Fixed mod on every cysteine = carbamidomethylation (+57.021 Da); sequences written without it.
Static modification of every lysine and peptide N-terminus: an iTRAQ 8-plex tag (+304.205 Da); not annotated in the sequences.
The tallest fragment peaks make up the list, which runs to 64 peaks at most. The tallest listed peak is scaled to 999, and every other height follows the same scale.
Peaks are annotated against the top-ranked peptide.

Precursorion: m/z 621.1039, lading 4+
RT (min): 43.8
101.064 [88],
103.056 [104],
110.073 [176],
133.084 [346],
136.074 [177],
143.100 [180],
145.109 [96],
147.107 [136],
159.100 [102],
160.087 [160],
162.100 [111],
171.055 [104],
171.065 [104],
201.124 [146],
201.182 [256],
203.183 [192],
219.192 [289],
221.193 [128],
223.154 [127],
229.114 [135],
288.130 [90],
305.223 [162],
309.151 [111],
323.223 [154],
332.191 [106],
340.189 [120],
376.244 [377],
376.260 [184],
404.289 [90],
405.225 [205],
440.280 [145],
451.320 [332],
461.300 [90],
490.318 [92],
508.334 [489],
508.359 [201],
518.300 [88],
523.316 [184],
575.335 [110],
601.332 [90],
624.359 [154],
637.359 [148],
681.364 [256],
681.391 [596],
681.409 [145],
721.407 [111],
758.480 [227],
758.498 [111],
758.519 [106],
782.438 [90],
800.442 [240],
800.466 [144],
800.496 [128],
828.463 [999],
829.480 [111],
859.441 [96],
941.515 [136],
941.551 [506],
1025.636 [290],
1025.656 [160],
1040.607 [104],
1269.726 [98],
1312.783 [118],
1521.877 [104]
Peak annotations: 451.320 [y1]; 508.334 [y2]; 758.480 [y4]; 1025.636 [y7]; 721.407 [y11(2+)]; 376.244 [b1]; 523.316 [b2]; 624.359 [b3]; 681.391 [b4]; 828.463 [b5]; 941.551 [b6]; 1040.607 [b7]; 405.225 [int PGIH]; 110.073 [immonium H]
Plausible peptides:
1. AFTGFIVEADTPGIHIGK 99%
Modified residues: only the fixed ones | Chemical formula: C101[13C]14H181N27[15N]2O31 | Precursor error: -1.0 ppm | Neutral mass: 2480.386 Da | Residues whose order the peaks leave open: E8-T11, P12-I14, H15-I16

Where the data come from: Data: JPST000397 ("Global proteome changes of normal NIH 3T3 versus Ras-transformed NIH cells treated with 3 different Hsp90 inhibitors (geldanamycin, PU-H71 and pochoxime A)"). Material from Mus musculus was analysed. Recorded for this sample: material: cultured fibroblast cells; time: 24 h treatment; medium: DMEM with 10% fetal bovine serum; mixed in run: normal NIH-3T3 and Ras-transformed NIH-3T3 cells treated with vehicle (DMSO), geldanamycin, PU-H71 or pochoxime A. Protease used: trypsin. Mass spectrometer used: TripleTOF 5600.